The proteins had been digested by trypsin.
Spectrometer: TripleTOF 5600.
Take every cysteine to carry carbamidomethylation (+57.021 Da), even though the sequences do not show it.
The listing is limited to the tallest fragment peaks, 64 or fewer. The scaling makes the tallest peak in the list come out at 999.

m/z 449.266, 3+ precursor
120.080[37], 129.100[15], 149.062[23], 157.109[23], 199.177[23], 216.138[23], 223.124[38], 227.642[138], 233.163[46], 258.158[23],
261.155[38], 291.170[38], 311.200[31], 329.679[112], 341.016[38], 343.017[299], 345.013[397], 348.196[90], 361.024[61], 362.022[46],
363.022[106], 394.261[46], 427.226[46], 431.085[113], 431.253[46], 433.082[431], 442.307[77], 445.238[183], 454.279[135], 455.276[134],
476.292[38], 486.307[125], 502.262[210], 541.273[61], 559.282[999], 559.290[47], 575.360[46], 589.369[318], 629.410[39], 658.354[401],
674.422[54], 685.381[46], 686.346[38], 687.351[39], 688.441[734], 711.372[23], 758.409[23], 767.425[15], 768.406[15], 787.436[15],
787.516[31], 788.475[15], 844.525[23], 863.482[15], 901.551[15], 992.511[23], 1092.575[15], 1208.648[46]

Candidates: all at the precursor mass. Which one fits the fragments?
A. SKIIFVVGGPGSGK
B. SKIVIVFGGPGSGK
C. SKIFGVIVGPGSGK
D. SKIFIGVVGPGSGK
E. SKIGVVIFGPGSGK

A, peptide SKIIFVVGGPGSGK. Match counts for b and y ions: 15 for A, 10 for B, 8 for C, 9 for D and 8 for E.

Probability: 99%
Fragment ions:
mz,ion
120.080,F immonium
216.138,b2
223.124,y5 2+
291.170,y3
329.679,y8 2+
394.261,b7 2+
427.226,y5-H2O
442.307,b4
445.238,y5
502.262,y6
541.273,y7-H2O
559.282,y7
589.369,b5
658.354,y8
688.441,b6
787.516,b7
844.525,b8
901.551,b9